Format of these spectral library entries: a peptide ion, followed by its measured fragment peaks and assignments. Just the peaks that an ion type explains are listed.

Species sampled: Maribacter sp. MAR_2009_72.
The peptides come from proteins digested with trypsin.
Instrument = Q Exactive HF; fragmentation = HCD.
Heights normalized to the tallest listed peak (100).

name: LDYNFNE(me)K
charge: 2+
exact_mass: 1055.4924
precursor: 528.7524
# m/z	intensità	assegnazione
84.081	34	immonium K-NH3
86.097	100	immonium L/I
87.056	5	immonium N
120.081	20	immonium F
129.102	35	y1-H2O+
130.086	10	y1-NH3+
136.076	35	immonium Y
147.113	17	y1+
201.123	18	a2+
229.118	12	b2+
262.118	3	int NF
272.166	3	y2-H2O+
278.113	4	int YN
290.170	4	y2+
404.216	8	y3+
551.280	10	y4+
665.329	9	y5+
811.371	5	y6-NH3+
828.384	10	y6+
943.420	9	y7+
$$$$
P(correct): 90%

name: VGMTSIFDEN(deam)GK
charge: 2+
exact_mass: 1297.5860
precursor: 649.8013
# m/z	intensità	assegnazione
102.055	5	immonium E
104.053	100	immonium M
120.081	21	immonium F
129.102	35	a2+
130.087	8	y1-NH3+
147.113	12	y1+
157.097	22	b2+
161.075	6	int GM-CO
173.128	6	int SI-CO
186.124	5	y2-H2O+
189.070	6	int GM
201.124	6	int SI
204.134	48	y2+
205.100	9	int MT-CO
233.095	18	int MT
263.103	6	int FD
272.106	8	int GMT-H2O
288.138	10	b3+
290.117	12	int GMT
301.152	5	y3-H2O+
319.162	35	y3+
371.177	8	b4-H2O+
389.187	9	b4+
430.194	13	y4-H2O+
448.203	27	y4+
507.173	11	int FDEN(deam)
563.232	23	y5+
591.265	6	y11-H2O++
692.290	8	y6-H2O+
710.297	57	y6+
823.381	24	y7+
892.410	5	y8-H2O+
910.415	51	y8+
1011.462	46	y9+
1142.510	6	y10+
1199.526	18	y11+
$$$$
P(correct): 99%

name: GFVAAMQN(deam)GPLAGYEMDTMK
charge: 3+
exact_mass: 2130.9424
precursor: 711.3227
# m/z	intensità	assegnazione
147.113	21	y1+
171.113	6	int VA
177.102	44	a2+
183.149	16	int PL-CO
193.097	35	int GY-CO
205.097	51	b2+
211.144	9	int PL
221.092	30	int GY
242.150	8	int VAA
260.105	9	int MQ
270.108	6	int N(deam)GP
278.154	10	y2+
304.165	39	b3+
375.200	15	b4+
379.201	24	y3+
418.244	11	a5+
446.242	19	b5+
476.215	6	y4-H2O+
494.227	26	y4+
577.282	7	b6+
625.269	39	y5+
736.300	10	y6-H2O+
754.310	44	y6+
877.383	18	b9+
917.375	21	y7+
956.383	10	y8-H2O+
974.394	100	y8+
1045.430	56	y9+
1158.511	8	y10+
1255.562	15	y11+
1312.586	7	y12+
1427.604	12	y13+
$$$$
P(correct): 95%